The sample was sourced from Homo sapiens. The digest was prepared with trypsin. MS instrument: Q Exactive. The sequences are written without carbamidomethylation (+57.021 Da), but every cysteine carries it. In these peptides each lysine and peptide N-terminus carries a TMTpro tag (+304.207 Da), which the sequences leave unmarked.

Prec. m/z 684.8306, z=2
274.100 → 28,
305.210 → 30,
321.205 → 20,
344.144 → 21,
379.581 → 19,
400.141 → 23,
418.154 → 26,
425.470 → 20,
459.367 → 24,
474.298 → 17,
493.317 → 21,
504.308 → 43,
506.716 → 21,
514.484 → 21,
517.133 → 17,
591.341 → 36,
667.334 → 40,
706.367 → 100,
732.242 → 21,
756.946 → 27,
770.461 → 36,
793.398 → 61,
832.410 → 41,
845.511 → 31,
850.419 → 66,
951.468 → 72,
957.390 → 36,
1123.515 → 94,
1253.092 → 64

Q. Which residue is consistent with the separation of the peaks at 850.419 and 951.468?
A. The gap comes to 101.049. The residue that fits is threonine (T), residue mass 101.048.

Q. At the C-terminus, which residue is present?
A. Residue: valine (V).

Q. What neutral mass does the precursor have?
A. 1367.647 Da = 2 × (m/z − 1.00728).

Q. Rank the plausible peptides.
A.
- QASDSGTGDQV	0.99

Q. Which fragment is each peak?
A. 274.100 (int(ASD)), 344.144 (y(3)-NH3), 504.308 (b(2)), 591.341 (b(3)), 706.367 (b(4)), 793.398 (b(5)), 832.410 (b(6)-H2O), 850.419 (b(6)), 951.468 (b(7)), 1123.515 (b(9))

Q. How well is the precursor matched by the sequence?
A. Error in ppm: -1.7 (calculated m/z 684.8317).

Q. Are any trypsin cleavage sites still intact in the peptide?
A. Zero.

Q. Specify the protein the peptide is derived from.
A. Uncharacterized protein C3orf38 (C3orf38, Q5JPI3), residues 319 to 329.

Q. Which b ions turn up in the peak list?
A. b2, b3, b4, b5, b6, b7 and b9.